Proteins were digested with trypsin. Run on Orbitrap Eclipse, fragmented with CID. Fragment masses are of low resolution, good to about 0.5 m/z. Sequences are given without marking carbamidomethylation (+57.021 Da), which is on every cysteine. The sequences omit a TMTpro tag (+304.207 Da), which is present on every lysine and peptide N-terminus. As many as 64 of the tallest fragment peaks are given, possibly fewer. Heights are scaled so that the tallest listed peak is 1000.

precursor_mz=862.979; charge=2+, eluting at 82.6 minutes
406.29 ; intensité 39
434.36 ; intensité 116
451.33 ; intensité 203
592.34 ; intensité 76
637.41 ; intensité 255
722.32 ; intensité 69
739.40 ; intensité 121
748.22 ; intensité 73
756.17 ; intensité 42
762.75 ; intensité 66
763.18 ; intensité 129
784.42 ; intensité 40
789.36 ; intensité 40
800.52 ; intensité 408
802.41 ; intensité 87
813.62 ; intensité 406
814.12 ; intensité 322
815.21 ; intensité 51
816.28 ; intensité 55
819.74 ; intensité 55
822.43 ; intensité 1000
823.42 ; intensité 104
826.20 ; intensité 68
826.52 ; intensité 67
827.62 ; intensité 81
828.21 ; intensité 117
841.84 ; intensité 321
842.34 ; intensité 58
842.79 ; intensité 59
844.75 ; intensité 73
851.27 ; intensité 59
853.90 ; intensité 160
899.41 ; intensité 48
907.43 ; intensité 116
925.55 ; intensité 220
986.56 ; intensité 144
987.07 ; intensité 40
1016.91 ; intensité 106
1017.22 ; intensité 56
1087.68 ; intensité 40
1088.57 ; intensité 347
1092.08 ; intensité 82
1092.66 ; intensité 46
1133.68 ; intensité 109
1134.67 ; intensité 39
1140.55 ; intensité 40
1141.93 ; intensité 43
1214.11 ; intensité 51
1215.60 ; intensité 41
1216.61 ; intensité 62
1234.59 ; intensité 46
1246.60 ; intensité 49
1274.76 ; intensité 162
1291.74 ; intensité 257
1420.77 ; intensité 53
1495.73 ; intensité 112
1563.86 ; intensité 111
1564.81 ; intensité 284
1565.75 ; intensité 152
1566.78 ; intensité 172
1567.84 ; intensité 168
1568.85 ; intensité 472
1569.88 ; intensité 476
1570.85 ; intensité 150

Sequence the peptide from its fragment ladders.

With m/z 862.979 and charge 2+, the precursor has a neutral mass of 1723.943 Da.

y series read C-terminus first; origin at water plus a proton (19.018):
y1 451.33: +432.31 = K(+304.21)
y2 637.41: +186.08 = W
y3 800.52: +163.11 = Y
y4 899.41: +98.89 = V
y5 986.56: +87.15 = S
y6 1133.68: +147.12 = F
y7 1234.59: +100.91 = T
y8 1291.74: +57.15 = G
Step from the final y ion to the whole peptide (MH+): 433.21 = E with the terminal +304.21

b ladder, read from the N-terminal end, beginning with a proton (1.007):
b? 592.34: +591.33 = maybe M + R, or T + W, after taking off the terminal +304.21; order not shown
b? 739.40: +147.06 = F
b? 826.52: +87.12 = S
b? 925.55: +99.03 = V
b? 1088.57: +163.02 = Y
b? 1274.76: +186.19 = W
Between the last b ion and the whole peptide (MH+ - H2O): 432.18 = K(+304.21)

With a calculated mass of 1723.943 Da, EGTFSVYWK is the matched peptide.

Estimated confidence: 0.99
Annotated peaks: {"a1": 406.29, "b1 or y1-NH3": 434.36, "y1": 451.33, "b3": 592.34, "y2": 637.41, "b4": 739.40, "y3": 800.52, "b5": 826.52, "prec-H2O++": 853.90, "y4": 899.41, "b6-H2O": 907.43, "b6": 925.55, "y5": 986.56, "b7": 1088.57, "y6": 1133.68, "y6 13C": 1134.67, "y7-H2O": 1216.61, "y7": 1234.59, "a8": 1246.60, "b8": 1274.76, "y8": 1291.74}